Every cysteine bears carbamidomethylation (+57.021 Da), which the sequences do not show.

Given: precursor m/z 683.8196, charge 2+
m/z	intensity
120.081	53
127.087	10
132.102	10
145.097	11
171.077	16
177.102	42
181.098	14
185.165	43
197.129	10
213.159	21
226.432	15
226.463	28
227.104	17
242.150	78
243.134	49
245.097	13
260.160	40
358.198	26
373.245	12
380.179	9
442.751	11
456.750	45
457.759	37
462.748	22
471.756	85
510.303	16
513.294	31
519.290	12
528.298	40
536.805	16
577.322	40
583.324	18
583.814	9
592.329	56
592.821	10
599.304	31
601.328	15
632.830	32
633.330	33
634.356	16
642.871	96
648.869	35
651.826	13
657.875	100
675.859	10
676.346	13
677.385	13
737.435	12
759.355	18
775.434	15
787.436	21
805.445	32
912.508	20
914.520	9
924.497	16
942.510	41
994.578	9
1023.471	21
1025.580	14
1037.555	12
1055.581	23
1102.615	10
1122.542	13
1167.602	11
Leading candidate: M[+15.9949]PVDTAHPGSPEL
Confidence in the match: 35%
Other possibilities: MP[+15.9949]VDTAHPGSPEL (prob. 35%); anything else (prob. 30%)
Neutral mass: 1365.625 Da
Annotation, taking the likeliest candidate: 132.102 [y1], 181.098 [b2-CH4SO], 243.134 [y2-H2O], 245.097 [b2], 358.198 [y3], 599.304 [y6], 1023.471 [y10], 1122.542 [y11]

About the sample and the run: Species: Homo sapiens. The sample: material: decellularized placental extracellular matrix. The sample was digested using trypsin. The instrument used was Orbitrap Exploris 480.